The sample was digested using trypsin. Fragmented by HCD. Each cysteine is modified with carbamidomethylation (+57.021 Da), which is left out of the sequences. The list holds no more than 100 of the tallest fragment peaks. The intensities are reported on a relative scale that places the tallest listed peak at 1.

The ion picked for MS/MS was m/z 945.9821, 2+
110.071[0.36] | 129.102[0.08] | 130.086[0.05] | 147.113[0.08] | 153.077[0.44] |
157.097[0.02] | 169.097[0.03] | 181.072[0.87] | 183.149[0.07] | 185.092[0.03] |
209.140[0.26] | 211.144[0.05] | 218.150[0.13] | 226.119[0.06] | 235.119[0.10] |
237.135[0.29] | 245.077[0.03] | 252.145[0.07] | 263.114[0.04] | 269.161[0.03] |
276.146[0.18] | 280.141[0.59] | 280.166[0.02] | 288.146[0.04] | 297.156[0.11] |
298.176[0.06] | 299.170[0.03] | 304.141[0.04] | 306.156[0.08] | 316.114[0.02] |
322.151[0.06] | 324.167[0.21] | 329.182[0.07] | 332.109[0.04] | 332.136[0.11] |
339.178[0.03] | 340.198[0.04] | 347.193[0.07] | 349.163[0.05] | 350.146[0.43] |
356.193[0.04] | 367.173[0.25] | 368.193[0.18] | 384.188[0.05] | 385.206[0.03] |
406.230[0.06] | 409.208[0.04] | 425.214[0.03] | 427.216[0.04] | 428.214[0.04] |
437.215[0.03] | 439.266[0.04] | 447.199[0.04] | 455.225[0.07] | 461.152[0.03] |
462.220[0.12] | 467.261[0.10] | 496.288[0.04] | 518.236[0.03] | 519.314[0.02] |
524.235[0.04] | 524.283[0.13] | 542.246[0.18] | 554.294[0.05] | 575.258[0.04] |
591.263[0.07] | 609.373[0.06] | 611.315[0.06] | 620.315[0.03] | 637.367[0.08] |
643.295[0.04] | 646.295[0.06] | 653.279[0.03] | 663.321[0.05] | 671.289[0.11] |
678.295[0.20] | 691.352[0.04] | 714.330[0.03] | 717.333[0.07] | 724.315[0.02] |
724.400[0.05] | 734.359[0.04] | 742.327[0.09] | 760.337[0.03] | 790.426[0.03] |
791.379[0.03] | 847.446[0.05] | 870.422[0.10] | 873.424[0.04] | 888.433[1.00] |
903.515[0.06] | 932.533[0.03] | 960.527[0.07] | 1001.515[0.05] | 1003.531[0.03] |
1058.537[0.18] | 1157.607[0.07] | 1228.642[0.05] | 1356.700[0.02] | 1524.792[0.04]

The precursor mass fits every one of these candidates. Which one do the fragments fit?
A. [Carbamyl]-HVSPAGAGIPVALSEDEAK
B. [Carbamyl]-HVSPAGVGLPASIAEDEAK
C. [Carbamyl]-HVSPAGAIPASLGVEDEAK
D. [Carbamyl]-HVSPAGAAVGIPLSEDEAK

Final answer: D, [Carbamyl]-HVSPAGAAVGIPLSEDEAK.

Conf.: 0.99
What each peak is: 147.113: y1 +K | 218.150: y2 +A | 347.193: y3 +E | 462.220: y4 +D | 591.263: y5 +E | 678.295: y6 +S | 791.379: y7 +L | 888.433: y8 +P | 1001.515: y9 +I | 1058.537: y10 +G | 1157.607: y11 +V | 1228.642: y12 +A | 1356.700: y14 +GA | 1524.792: y16 +PA | 181.072: b1 +[Carbamyl]-H | 280.141: b2 +V | 367.173: b3 +S | 663.321: b7 | 734.359: b8 +A | 1003.531: b11 +VGI | 129.102: y1-H2O | 130.086: y1-NH3 | 329.182: y3-H2O | 870.422: y8-H2O | 349.163: b3-H2O | 153.077: a1 | 252.145: a2 | 339.178: a3 | 157.097: VG internal | 169.097: PA internal | 183.149: IP-CO internal | 185.092: SP internal | 211.144: IP internal | 226.119: PAG internal | 245.077: ED internal | 280.166: PLS-H2O internal | 297.156: PAGA internal | 298.176: PLS internal | 299.170: GAAV internal | 316.114: DEA internal | 332.109: SED internal | 368.193: PAGAA internal | 427.216: PLSE internal | 461.152: SEDE internal | 467.261: PAGAAV internal | 542.246: PLSED internal | 671.289: PLSEDE internal | 110.071: imm(H)